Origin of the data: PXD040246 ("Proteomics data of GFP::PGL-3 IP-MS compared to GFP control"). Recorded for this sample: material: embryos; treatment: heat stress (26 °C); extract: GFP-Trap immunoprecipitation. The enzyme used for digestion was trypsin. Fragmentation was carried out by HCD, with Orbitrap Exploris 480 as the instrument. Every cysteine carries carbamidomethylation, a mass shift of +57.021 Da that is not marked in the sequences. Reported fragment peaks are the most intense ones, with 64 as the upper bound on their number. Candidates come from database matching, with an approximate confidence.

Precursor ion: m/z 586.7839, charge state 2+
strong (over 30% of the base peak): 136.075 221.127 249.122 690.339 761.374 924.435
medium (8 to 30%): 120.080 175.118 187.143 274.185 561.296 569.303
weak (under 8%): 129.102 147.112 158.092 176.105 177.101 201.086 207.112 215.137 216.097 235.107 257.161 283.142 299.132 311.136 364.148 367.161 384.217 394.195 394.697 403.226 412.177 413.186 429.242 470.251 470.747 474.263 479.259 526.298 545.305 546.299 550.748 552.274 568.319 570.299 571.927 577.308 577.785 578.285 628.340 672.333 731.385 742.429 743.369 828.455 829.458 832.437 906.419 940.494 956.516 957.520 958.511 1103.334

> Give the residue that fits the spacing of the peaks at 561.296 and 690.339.
Observed difference: 129.043. Matching residue: glutamate (E). Residue mass: 129.043.

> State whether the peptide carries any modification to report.
No, none to report.

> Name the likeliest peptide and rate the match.
TFYAESAEVR (0.99)

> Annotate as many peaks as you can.
120.08 [imm. F], 136.08 [imm. Y], 158.09 [y1-NH3+], 175.12 [y1+], 201.09 [internal-AE], 207.11 [internal-YA-CO], 221.13 [a2+], 235.11 [internal-YA], 249.12 [b2+], 257.16 [y2-NH3+], 274.19 [y2+], 283.14 [internal-FY-CO], 311.14 [internal-FY], 364.15 [internal-YAE], 403.23 [y3+], 474.26 [y4+], 561.30 [y5+], 672.33 [y6-H2O+], 690.34 [y6+], 743.37 [y7-H2O+], 761.37 [y7+], 906.42 [y8-H2O+], 924.44 [y8+]